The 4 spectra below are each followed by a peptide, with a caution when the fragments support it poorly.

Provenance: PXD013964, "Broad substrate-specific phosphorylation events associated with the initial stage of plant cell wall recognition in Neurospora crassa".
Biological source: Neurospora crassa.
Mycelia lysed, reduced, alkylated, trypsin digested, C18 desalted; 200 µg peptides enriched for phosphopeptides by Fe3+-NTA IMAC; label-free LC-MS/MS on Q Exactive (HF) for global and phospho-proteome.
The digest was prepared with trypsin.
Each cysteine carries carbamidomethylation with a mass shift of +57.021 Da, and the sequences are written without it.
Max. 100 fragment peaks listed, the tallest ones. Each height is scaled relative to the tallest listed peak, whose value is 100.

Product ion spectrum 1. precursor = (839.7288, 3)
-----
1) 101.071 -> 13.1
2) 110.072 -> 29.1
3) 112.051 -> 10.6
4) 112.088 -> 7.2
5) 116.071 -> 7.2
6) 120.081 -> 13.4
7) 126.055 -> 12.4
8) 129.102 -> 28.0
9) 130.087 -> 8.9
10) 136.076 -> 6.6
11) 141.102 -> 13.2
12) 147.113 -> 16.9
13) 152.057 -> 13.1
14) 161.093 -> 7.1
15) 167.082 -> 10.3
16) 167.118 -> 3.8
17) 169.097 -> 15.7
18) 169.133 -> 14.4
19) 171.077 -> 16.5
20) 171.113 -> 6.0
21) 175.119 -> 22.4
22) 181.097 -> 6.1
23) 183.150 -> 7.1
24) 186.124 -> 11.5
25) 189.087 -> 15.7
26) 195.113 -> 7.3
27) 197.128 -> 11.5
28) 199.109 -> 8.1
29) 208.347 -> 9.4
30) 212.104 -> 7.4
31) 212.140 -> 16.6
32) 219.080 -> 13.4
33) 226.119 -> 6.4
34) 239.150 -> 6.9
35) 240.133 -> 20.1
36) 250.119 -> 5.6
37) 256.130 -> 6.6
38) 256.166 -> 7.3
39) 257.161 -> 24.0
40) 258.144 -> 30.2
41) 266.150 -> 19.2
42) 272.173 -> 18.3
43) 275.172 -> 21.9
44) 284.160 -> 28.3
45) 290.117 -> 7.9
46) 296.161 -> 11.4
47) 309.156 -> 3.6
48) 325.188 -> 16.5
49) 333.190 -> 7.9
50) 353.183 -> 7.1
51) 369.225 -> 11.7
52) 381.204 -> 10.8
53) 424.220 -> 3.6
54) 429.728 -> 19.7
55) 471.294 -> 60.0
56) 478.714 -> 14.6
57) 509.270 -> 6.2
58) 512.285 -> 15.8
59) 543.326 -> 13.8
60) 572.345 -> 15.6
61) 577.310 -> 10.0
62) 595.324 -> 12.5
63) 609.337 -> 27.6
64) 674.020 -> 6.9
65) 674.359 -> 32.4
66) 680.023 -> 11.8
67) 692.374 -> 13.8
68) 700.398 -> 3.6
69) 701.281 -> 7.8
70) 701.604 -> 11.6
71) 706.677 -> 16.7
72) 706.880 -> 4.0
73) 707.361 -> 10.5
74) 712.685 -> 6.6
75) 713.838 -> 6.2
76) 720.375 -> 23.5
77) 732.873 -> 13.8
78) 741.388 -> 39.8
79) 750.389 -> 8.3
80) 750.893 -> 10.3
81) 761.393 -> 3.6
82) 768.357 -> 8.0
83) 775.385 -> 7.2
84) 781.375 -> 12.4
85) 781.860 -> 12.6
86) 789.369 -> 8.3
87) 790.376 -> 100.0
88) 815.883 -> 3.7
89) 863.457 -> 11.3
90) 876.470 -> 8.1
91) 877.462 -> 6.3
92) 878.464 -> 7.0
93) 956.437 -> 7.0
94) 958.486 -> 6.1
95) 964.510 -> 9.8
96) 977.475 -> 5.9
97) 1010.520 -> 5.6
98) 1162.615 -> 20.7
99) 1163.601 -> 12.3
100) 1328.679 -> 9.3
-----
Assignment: TS[Phospho]LPPASAGKTPS[Phospho]PTTYQTPVQK, probability 40%; alternatively TSLPPASAGKT[Phospho]PS[Phospho]PTTYQTPVQK, probability 25%; alternatively T[Phospho]SLPPASAGKTPS[Phospho]PTTYQTPVQK, probability 15%; alternatively TSLPPAS[Phospho]AGKTPS[Phospho]PTTYQTPVQK, probability 10%
Positional isomers that this scan does not fully resolve.
From protein: Coronin (crn, Q7RXM4)
Measured neutral mass: 2516.165 Da
Labelled peaks (first sequence):
147.113 → y1
275.172 → y2
471.294 → y4
572.345 → y5
700.398 → y6
863.457 → y7
964.510 → y8
1162.615 → y10
713.838 → y12²⁺
712.685 → y20³⁺
129.102 → y1-H2O
130.087 → y1-NH3
257.161 → y2-H2O
258.144 → y2-NH3
1328.679 → y12-H3PO4
171.077 → b2-H3PO4
284.160 → b3-H3PO4
256.130 → internal-PAS
266.150 → internal-PPA
325.188 → internal-PVQ
353.183 → internal-PPAS
424.220 → internal-PPASA
512.285 → internal-PASAGK
101.071 → immonium Q
136.076 → immonium Y

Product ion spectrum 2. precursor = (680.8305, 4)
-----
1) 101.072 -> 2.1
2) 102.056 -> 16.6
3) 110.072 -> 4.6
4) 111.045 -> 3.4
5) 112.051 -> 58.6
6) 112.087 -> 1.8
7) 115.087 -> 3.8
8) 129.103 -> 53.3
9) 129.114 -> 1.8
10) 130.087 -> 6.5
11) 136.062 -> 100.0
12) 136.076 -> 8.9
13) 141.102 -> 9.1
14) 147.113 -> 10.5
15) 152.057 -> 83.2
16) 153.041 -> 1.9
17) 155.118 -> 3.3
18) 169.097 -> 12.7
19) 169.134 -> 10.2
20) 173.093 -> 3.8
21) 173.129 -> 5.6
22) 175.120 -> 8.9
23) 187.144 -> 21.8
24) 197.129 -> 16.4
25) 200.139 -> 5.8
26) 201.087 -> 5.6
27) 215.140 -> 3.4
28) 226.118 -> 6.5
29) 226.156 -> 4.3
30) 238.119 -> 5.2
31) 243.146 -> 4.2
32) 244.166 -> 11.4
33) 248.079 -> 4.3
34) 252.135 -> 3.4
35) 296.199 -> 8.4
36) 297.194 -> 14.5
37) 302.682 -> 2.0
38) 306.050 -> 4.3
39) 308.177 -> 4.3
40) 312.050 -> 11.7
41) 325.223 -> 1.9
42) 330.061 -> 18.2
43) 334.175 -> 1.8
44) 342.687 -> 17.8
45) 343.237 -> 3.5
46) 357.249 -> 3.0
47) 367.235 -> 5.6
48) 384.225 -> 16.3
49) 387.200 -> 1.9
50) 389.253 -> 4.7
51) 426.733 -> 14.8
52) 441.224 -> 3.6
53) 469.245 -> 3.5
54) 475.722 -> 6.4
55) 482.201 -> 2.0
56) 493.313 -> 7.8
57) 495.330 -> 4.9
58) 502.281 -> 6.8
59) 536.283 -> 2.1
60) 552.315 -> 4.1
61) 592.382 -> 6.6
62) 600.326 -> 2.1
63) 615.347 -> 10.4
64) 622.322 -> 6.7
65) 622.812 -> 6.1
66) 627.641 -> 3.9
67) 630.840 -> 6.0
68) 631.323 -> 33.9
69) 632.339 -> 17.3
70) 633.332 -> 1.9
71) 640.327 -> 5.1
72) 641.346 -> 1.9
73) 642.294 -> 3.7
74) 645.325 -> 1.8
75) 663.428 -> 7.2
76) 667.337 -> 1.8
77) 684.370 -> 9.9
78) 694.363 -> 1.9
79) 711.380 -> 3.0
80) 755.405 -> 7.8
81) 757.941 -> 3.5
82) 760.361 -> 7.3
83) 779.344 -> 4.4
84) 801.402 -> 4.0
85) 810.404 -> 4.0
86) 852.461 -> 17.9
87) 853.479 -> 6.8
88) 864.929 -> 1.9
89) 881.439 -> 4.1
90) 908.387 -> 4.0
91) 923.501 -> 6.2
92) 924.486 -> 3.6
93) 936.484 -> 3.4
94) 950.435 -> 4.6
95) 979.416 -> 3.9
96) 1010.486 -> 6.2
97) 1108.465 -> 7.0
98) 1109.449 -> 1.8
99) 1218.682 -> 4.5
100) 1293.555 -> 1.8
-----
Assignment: KTAT[Phospho]PAEEAEPAKPVVAPAS[Phospho]PENKK, probability 75%; alternatively KT[Phospho]ATPAEEAEPAKPVVAPAS[Phospho]PENKK, probability 20%
Positional isomers that this scan does not fully resolve.
From protein: HMG box domain-containing protein (NCU03126, Q7SFW9)
Measured neutral mass: 2719.293 Da
Labelled peaks (first sequence):
147.113 → y1
389.253 → y3
615.347 → y5
308.177 → y5²⁺
950.435 → y8
475.722 → y8²⁺
482.201 → b4
779.344 → b7
908.387 → b8
979.416 → b9
1108.465 → b10
129.103 → y1-H2O
130.087 → y1-NH3
684.370 → y6-H3PO4
342.687 → y6-H3PO4²⁺
755.405 → y7-H3PO4
852.461 → y8-H3PO4
426.733 → y8-H3PO4²⁺
923.501 → y9-H3PO4
1218.682 → y12-H3PO4
757.941 → y15-H3PO4²⁺
384.225 → b4-H3PO4
552.315 → b6-H3PO4
810.404 → b8-H3PO4
881.439 → b9-H3PO4
441.224 → b9-H3PO4²⁺
1010.486 → b10-H3PO4
296.199 → internal-PVV
297.194 → internal-PAK
325.223 → internal-KPV
367.235 → internal-PVVA
469.245 → internal-PENK
493.313 → internal-PAKPV
592.382 → internal-PAKPVV
102.056 → immonium E

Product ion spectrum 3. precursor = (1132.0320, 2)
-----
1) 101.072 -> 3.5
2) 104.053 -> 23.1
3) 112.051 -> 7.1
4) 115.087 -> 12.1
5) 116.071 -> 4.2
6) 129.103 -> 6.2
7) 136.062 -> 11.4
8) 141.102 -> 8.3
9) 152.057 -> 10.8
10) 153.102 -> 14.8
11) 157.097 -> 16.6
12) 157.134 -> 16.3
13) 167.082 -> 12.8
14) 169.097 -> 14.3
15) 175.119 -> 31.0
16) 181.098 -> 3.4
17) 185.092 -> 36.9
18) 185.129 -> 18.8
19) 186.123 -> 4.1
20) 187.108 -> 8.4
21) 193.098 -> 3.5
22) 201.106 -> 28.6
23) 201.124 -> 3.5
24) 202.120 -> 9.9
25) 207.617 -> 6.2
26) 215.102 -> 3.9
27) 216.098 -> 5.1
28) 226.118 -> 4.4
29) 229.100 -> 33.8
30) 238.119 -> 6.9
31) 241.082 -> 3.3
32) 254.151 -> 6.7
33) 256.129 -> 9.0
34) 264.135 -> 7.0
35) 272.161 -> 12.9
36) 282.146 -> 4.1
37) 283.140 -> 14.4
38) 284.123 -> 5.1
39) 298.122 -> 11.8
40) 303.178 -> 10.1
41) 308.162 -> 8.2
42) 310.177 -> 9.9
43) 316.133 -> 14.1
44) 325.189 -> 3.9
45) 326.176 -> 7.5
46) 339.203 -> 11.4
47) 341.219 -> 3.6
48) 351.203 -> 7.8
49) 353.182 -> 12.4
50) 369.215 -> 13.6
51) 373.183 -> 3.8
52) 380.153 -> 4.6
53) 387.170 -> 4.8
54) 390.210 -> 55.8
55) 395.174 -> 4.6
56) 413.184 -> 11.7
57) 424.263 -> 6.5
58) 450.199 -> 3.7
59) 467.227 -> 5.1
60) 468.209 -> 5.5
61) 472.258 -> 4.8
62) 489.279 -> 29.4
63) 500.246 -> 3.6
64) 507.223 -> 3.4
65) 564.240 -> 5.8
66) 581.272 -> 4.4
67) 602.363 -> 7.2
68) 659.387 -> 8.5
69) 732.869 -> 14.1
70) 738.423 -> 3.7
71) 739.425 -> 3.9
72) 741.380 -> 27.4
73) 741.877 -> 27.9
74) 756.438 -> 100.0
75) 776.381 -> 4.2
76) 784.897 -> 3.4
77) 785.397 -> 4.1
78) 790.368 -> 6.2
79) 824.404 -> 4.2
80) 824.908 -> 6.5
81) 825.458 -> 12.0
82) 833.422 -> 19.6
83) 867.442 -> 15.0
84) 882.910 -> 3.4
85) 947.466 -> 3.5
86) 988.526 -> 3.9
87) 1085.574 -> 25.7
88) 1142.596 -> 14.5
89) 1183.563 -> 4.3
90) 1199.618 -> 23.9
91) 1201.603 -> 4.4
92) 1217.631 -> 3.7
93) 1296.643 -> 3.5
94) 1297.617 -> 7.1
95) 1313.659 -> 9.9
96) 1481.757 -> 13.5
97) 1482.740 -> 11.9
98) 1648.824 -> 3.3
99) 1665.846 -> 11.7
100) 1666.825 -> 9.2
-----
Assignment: AISPMPSPANGGPYS[Phospho]PGLVSQR, probability 99%
Formula: C95H152N27O33PS
Precursor mass error: -0.4 ppm
From protein: Glucan synthesis regulatory protein (cot-2, P38678)
Measured neutral mass: 2262.049 Da
Labelled peaks:
175.119 → y1
303.178 → y2
390.210 → y3
489.279 → y4
602.363 → y5
659.387 → y6
756.438 → y7
1183.563 → y10
790.368 → y15²⁺
185.129 → b2
272.161 → b3
369.215 → b4
373.183 → y3-NH3
738.423 → y7-H2O
825.458 → y8-H3PO4
988.526 → y9-H3PO4
1085.574 → y10-H3PO4
1142.596 → y11-H3PO4
1199.618 → y12-H3PO4
1313.659 → y13-H3PO4
1481.757 → y15-H3PO4
741.380 → y15-H3PO4²⁺
784.897 → y16-H3PO4²⁺
1665.846 → y17-H3PO4
833.422 → y17-H3PO4²⁺
947.466 → y19-H3PO4²⁺
254.151 → b3-H2O
351.203 → b4-H2O
157.134 → a2
341.219 → a4
141.102 → internal-PA-CO
157.097 → internal-SP-CO
167.082 → internal-SP-H2O
169.097 → internal-PA
185.092 → internal-SP
187.108 → internal-VS
201.106 → internal-PM-CO
201.124 → internal-IS
216.098 → internal-SQ
229.100 → internal-PM
238.119 → internal-SPA-H2O
256.129 → internal-SPA
264.135 → internal-PSP-H2O
282.146 → internal-PSP
283.140 → internal-PAN
298.122 → internal-SPM-H2O
316.133 → internal-SPM
353.182 → internal-PSPA
413.184 → internal-SPMP
467.227 → internal-PSPAN
581.272 → internal-PMPSPA
101.072 → immonium Q
104.053 → immonium M
741.877 → y15-H3PO4²⁺ M+1
785.397 → y16-H3PO4²⁺ M+1

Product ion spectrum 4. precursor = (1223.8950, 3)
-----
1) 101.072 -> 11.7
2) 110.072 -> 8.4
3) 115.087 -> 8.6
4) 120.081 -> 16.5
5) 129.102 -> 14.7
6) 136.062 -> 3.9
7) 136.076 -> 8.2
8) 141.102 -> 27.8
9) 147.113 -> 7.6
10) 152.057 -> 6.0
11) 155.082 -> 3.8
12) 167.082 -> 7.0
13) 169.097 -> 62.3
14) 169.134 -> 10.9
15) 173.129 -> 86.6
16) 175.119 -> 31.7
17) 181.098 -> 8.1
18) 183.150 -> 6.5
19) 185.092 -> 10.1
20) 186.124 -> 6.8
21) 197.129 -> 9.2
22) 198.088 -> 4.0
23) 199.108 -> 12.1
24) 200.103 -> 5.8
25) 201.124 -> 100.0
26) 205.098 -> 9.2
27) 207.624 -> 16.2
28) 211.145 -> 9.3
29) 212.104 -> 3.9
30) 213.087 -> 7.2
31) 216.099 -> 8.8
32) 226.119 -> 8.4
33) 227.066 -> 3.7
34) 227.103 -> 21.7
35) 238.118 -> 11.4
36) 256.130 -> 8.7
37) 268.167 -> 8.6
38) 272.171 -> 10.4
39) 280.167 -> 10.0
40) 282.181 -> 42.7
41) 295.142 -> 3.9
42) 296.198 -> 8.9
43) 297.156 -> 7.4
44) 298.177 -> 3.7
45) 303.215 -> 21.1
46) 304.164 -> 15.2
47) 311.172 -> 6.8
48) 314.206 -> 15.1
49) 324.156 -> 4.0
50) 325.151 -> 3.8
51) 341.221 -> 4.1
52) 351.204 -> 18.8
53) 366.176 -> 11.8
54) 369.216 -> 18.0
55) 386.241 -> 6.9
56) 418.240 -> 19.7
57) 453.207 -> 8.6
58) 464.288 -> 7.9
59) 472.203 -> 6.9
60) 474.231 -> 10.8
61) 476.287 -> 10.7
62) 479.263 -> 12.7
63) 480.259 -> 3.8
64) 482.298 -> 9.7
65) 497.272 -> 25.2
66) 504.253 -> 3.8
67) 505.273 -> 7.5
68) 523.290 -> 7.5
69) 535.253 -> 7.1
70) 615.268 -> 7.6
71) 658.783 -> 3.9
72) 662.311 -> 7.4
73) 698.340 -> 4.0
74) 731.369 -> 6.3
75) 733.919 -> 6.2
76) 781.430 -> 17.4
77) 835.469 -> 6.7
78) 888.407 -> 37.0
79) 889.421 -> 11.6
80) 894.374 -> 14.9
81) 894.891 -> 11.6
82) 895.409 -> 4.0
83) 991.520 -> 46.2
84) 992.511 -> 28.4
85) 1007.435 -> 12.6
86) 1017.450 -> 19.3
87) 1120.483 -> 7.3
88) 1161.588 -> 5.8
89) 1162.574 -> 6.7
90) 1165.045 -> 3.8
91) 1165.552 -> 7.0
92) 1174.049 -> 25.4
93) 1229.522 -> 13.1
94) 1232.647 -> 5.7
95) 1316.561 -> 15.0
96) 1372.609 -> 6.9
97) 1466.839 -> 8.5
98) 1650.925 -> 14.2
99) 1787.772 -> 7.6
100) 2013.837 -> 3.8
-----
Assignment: SLLPALS[Phospho]QPVAATTPEPEPASTDSPDEPEEDDRK, probability 40%; alternatively SLLPALSQPVAATT[Phospho]PEPEPASTDSPDEPEEDDRK, probability 35%; alternatively SLLPALSQPVAAT[Phospho]TPEPEPASTDSPDEPEEDDRK, probability 10%
Positional isomers that this scan does not fully resolve.
From protein: Mis12 domain-containing protein (NCU06463, Q7RYV6)
Measured neutral mass: 3668.663 Da
Labelled peaks (first sequence):
147.113 → y1
303.215 → y2
418.240 → y3
662.311 → y5
888.407 → y7
1017.450 → y8
1229.522 → y10
615.268 → y10²⁺
1316.561 → y11
658.783 → y11²⁺
1787.772 → y16
894.374 → y16²⁺
2013.837 → y18
1007.435 → y18²⁺
1120.483 → y20²⁺
201.124 → b2
314.206 → b3
482.298 → b5
129.102 → y1-H2O
296.198 → b3-H2O
464.288 → b5-H2O
173.129 → a2
238.118 → internal-PAS-H2O
256.130 → internal-PAS
268.167 → internal-PVA
282.181 → internal-LPA
324.156 → internal-PEP
472.203 → internal-PASTD
101.072 → immonium Q